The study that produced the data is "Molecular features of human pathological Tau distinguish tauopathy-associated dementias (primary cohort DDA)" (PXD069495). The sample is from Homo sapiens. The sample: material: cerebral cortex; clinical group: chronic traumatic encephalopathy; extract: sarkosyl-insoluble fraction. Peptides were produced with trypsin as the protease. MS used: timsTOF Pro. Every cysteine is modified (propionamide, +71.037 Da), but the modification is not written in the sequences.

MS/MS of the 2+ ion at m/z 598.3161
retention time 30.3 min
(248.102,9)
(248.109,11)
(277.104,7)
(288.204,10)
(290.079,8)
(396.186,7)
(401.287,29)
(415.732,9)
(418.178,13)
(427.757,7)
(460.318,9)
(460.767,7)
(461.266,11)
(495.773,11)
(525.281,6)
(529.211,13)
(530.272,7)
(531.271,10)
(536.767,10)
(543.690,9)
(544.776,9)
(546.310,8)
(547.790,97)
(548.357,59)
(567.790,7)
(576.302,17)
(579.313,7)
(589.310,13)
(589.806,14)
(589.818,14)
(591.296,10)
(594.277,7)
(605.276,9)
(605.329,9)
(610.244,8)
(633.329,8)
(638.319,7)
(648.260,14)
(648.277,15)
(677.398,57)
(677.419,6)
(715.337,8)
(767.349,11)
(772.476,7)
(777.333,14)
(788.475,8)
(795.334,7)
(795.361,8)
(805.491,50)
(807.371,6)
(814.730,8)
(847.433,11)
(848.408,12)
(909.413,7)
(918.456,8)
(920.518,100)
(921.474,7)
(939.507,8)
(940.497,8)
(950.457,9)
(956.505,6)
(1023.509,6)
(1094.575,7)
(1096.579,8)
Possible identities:
  TCDKEFIIR (confidence 99%)
Molecular formula: C52H86N14O16S | Theoretical neutral mass: 1194.6067 Da | Precursor mass error: +9.2 ppm | Intensity explained: 56% | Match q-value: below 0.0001 | From protein: Ras-specific guanine nucleotide-releasing factor 2 (RASGRF2, O14827) | Location: 903-911 | Precursor neutral mass: 1194.618 Da | Order taken from the database: I8-R9
Assignments: a2 (248.109), y2 (288.204), internal CD (290.079), y3 (401.287), internal CDK (418.178), y7 2+ (460.767), y8 2+ (547.790), y4 (548.357), precursor-H2O 2+ (589.310), precursor-NH3 2+ (589.806), b5 (648.260), y5 (677.398), b6-H2O (777.333), y6-NH3 (788.475), b6 (795.334), y6 (805.491), y7 (920.518), y8 (1094.575)